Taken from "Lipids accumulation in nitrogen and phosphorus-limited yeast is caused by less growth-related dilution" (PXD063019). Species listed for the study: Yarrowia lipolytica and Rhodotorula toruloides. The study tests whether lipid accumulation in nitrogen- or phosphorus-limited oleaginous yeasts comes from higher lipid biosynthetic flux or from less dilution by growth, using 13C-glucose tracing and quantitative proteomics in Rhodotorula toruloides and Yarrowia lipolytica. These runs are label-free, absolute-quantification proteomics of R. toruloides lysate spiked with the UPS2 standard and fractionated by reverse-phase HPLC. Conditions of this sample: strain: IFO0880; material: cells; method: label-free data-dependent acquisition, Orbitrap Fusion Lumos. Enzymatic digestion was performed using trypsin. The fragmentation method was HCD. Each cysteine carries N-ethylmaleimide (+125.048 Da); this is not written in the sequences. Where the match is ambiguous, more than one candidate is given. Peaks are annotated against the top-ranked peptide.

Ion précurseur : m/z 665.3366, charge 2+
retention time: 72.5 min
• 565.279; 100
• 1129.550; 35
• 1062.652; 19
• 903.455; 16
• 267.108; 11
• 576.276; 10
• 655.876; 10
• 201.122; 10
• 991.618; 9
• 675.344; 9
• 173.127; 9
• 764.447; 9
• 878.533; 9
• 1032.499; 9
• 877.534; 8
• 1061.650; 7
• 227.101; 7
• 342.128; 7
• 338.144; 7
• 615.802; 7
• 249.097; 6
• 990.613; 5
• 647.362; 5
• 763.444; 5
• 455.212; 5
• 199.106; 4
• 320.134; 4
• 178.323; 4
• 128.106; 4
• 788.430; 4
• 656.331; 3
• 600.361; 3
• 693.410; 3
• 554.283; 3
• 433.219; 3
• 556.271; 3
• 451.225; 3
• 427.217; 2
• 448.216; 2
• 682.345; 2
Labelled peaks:
448.216	y3 +WDK
576.276	y5 +GA
675.344	y6 +V
788.430	y7 +I
903.455	y8 +D
1032.499	y9 +E
1129.550	y10 +P
565.279	y10++
615.802	y11++ +T
201.122	b2 +VT
427.217	b4 +PE
556.271	y10-H2O++
173.127	a2
656.331	parent-H2O++
199.106	internal-TP
227.101	internal-PE
342.128	internal-PED
455.212	internal-PEDI
554.283	internal-PEDIV
Best hit: VTPEDIVGAWDK (prob. 0.99)
PTMs: none
Molecular formula: C60H92N14O20
Calculated monoisotopic mass: 1328.6612 Da
Precursor error: -1.9 ppm
Measured neutral mass: 1328.659 Da